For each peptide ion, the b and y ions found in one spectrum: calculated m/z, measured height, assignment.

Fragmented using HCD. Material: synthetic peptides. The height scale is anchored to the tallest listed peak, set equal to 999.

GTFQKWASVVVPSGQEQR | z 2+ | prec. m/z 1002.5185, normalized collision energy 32
159.076	10	b2
175.119	80	y1
303.178	120	y2
306.145	30	b3
432.220	10	y3
434.203	120	b4
560.279	10	y4
562.298	60	b5
617.300	30	y5
704.332	40	y6
748.378	240	b6
785.920	60	y14^2
801.385	999	y7
819.415	180	b7
849.950	20	y15^2
900.453	360	y8
906.447	40	b8
999.522	450	y9
1005.515	80	b9
1098.590	180	y10
1104.584	60	b10
1185.622	509	y11
1203.652	60	b11
1256.659	619	y12
1442.739	539	y13
1570.834	80	y14

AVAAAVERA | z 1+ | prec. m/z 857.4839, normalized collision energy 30
171.113	40	b2
242.150	130	b3
246.156	290	y2
313.187	240	b4
375.199	40	y3
384.224	500	b5
474.267	40	y4
483.293	200	b6
545.304	40	y5
612.335	50	b7
616.341	40	y6
687.378	20	y7
768.436	250	b8
786.447	999	y8

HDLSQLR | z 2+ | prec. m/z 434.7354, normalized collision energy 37
175.119	420	y1
253.093	609	b2
288.203	70	y2
366.177	50	b3
416.262	50	y3
453.209	40	b4
503.294	280	y4
581.268	30	b5
616.378	829	y5
731.405	999	y6

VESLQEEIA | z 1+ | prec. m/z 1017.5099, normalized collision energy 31
229.118	579	b2
316.150	999	b3
429.234	190	b4
557.293	350	b5
686.336	330	b6
815.378	420	b7

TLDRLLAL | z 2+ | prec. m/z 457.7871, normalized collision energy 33
132.102	490	y1
203.139	360	y2
215.139	80	b2
330.166	30	b3
486.267	240	b4
585.408	110	y5
599.351	420	b5
700.435	999	y6
712.435	649	b6
783.472	509	b7
813.519	160	y7

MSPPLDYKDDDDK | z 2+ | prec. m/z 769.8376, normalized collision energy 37
147.113	320	y1
219.080	100	b2
262.140	639	y2
377.167	210	y3
492.194	190	y4
507.207	30	y8^2
563.749	30	y9^2
607.221	280	y5
612.275	599	y10^2
660.801	999	y11^2
735.316	190	y6
898.379	440	y7
1013.406	390	y8
1126.490	250	y9
1223.543	629	y10
1320.595	110	y11

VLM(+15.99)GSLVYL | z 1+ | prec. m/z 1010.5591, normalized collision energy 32
213.160	230	b2
295.165	180	y2
360.195	280	b3
417.217	270	b4
504.249	999	b5
617.333	729	b6
716.401	420	b7
879.464	110	b8

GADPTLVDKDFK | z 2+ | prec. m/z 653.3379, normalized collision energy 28
129.066	80	b2
147.113	60	y1
244.093	100	b3
294.181	440	y2
341.146	30	b4
409.208	50	y3
442.193	30	b5
483.269	30	y8^2
531.795	999	y9^2
537.303	80	y4
555.277	60	b6
589.309	230	y10^2
624.827	30	y11^2
652.330	120	y5
654.346	60	b7
751.398	200	y6
864.483	130	y7
965.530	100	y8
1012.495	230	b10
1062.583	200	y9
1159.563	40	b11
1177.610	40	y10